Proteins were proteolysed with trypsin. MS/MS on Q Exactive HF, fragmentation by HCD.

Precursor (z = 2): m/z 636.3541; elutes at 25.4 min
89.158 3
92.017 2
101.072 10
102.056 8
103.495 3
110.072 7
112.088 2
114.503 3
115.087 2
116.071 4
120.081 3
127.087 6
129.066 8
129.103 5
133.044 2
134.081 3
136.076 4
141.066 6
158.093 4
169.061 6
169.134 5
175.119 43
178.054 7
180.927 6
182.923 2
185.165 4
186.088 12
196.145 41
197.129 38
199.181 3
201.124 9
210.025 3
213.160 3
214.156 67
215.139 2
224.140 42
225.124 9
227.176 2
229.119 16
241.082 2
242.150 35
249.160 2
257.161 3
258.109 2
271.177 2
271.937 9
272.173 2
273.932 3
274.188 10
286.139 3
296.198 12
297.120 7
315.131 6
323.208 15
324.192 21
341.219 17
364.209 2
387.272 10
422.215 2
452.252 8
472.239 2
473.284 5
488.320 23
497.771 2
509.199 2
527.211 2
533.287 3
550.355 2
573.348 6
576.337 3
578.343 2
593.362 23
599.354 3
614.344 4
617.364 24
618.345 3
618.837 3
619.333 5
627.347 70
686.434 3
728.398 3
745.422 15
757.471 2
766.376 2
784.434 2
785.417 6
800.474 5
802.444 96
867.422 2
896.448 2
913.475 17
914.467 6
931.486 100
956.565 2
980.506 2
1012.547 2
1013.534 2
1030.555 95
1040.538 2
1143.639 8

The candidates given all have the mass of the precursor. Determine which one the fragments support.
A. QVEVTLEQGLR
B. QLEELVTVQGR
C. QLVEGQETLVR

Result: C, QLVEGQETLVR. The counts of b and y ions that match are 3 for A, 4 for B and 12 for C.

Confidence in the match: almost certain, 99%
Peak assignments: 931.486 y8, 802.444 y7, 1030.555 y9, 627.347 parent-H2O^2, 214.156 a2, 175.119 y1, 224.140 b2-H2O, 197.129 internal TL-H2O, 242.150 b2, 617.364 y5, 488.320 y4, 324.192 b3-NH3, 341.219 b3, 913.475 y8-H2O, 229.119 internal VE, 323.208 b3-H2O, 745.422 y6, 186.088 internal GQ, 274.188 y2, 387.272 y3, 101.072 a1, 225.124 b2-NH3, 201.124 internal VE-CO, 102.056 imm(E), 1143.639 y10, 452.252 b4-H2O, 297.120 internal EGQ-H2O, 785.417 y7-NH3, 914.467 y8-NH3, 315.131 internal EGQ, 185.165 internal LV-CO, 158.093 y1-NH3, 286.139 internal VEG, 728.398 y6-NH3, 257.161 y2-NH3, 213.160 internal LV, 599.354 y5-H2O, 980.506 b9-H2O, 784.434 y7-H2O, 1012.547 y9-H2O, 364.209 y6-H2O^2, 112.088 imm(R-NH3), 258.109 internal QE, 766.376 b7-H2O, 215.139 internal TL, 867.422 b8-H2O, 472.239 internal QETL, 1013.534 y9-NH3